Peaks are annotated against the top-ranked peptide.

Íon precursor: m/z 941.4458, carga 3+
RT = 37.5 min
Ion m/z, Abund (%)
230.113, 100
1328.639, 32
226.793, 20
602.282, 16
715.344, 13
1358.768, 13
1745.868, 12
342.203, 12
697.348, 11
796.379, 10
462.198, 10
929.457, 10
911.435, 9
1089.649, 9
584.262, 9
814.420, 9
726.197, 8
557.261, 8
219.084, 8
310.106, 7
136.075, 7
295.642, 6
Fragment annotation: 230.113 [y2], 602.282 [b7], 814.420 [b9], 929.457 [b10], 584.262 [b7-H2O], 697.348 [b8-H2O], 911.435 [b10-H2O], 342.203 [int(EVL)], 462.198 [int(PSYN)], 136.075 [imm Y]
Likeliest peptide: AESGSAVLVDVNTGEVLAM[+15.9949]ANSPSYNPN
Match confidence: about even, 55%
Not ruled out: AESGSAVLVDVNTGEVLAMANSP[+15.9949]SYNPN (less likely, 5%)
Localization is not certain.
Neutral mass: 2821.316 Da

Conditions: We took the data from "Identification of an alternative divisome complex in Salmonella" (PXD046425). Species of origin: Salmonella enterica subsp. enterica serovar Typhimurium str. SL1344. Sample details: strain: SL1344; material: membrane protein pull-down; genotype: deletion of PBP3SAL; medium: LB pH 4.6; time: mid-exponential phase; extract: NP-40 solubilised membrane proteins. Digested with trypsin. MS instrument: Orbitrap Exploris 240.